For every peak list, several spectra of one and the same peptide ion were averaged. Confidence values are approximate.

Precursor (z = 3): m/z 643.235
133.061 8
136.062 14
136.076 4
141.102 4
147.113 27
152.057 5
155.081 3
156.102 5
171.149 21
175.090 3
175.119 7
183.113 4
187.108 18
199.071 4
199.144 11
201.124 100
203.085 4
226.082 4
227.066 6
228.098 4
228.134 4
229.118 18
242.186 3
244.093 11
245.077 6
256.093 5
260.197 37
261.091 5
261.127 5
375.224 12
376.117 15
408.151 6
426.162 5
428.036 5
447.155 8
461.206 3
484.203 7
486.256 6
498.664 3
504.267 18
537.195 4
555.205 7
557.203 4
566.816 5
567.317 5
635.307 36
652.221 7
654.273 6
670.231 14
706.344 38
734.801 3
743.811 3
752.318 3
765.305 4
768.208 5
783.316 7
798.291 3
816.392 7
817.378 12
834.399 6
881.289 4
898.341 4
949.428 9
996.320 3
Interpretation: DIGS[+79.9663]ES[+79.9663]TEDQAMEDIK 0.50; DIGS[+79.9663]EST[+79.9663]EDQAMEDIK 0.30; DIGSES[+79.9663]T[+79.9663]EDQAMEDIK 0.15
The fragments leave the site open.
Peak assignments for the leading candidate: [(147.113, "y1"), (175.090, "int AM-CO"), (201.124, "a2"), (203.085, "int AM"), (227.066, "int ED-H2O"), (229.118, "b2"), (242.186, "y2-H2O"), (244.093, "int DQ"), (245.077, "int ED"), (260.197, "y2"), (261.091, "int ME"), (375.224, "y3"), (376.117, "int MED"), (447.155, "int AMED"), (484.203, "b5-H3PO4"), (486.256, "y4-H2O"), (504.267, "y4"), (635.307, "y5"), (706.344, "y6"), (816.392, "y7-H2O"), (817.378, "y7-NH3"), (834.399, "y7"), (881.289, "b8-H3PO4"), (949.428, "y8"), (996.320, "b9-H3PO4")]

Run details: Derived from Escherichia coli. Note that fragmentation was by HCD.